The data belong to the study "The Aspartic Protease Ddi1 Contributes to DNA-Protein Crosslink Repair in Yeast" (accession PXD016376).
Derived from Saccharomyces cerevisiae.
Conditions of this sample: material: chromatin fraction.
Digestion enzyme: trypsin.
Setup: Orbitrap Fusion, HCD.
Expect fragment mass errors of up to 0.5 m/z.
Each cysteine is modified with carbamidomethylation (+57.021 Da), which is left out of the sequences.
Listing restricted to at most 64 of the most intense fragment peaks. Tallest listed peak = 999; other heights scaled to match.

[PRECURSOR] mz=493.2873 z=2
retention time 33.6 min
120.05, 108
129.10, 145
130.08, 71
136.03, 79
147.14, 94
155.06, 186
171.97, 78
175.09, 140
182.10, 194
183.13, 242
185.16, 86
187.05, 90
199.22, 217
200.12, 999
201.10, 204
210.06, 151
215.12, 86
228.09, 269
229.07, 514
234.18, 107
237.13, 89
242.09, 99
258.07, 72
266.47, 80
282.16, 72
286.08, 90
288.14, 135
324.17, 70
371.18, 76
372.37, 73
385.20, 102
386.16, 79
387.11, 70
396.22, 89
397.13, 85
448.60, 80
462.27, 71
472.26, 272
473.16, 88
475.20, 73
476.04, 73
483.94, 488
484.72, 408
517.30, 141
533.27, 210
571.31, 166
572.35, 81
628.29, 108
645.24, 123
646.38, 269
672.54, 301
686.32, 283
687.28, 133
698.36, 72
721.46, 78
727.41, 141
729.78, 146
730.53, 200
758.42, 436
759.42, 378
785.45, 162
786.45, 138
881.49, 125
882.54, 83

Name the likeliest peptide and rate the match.
  NIIQLQEK (confidence 0.98)

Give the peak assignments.
147.14 (y1) | 517.30 (y4) | 645.24 (y5) | 758.42 (y6) | 228.09 (b2) | 129.10 (y1-H2O) | 258.07 (y2-H2O) | 628.29 (y5-NH3) | 210.06 (b2-H2O) | 324.17 (b3-NH3) | 200.12 (a2) | 483.94 (p-H2O++)

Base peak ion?
Peak m/z 200.12 -> a2: the first 2 residues (NI), charge 1+, minus CO.

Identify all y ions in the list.
y1, y4, y5 and y6.

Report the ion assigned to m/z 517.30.
Peak m/z 517.30 -> y4: the last 4 residues (LQEK), charge 1+.

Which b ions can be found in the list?
b2.